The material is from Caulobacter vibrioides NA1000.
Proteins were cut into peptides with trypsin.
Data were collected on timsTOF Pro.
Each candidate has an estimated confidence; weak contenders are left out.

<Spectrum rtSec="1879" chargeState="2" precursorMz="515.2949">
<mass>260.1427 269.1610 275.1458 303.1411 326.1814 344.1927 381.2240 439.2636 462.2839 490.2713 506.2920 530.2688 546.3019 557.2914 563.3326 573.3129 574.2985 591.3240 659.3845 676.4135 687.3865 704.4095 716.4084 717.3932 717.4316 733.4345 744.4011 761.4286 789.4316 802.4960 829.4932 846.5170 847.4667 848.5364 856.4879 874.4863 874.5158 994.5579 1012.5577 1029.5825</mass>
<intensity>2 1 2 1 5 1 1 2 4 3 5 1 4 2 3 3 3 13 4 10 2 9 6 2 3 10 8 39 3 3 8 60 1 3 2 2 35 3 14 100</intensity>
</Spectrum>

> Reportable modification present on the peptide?
No, nothing to report.

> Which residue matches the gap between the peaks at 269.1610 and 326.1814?
A difference of 57.0204 is observed; it matches glycine (G), residue mass 57.0215.

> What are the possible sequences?
RYGLTLGIH (confidence 0.99)

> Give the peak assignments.
269.16 y2+ | 303.14 b2-NH3+ | 326.18 y3+ | 344.19 b6-NH3++ | 381.22 b7++ | 439.26 y4+ | 462.28 a4+ | 490.27 b4+ | 506.29 precursor-H2O++ | 563.33 a5+ | 573.31 b5-H2O+ | 574.30 b5-NH3+ | 591.32 b5+ | 676.41 a6+ | 687.39 b6-NH3+ | 704.41 b6+ | 733.43 a7+ | 744.40 b7-NH3+ | 761.43 b7+ | 846.52 a8+ | 874.52 b8+ | 1029.58 precursor+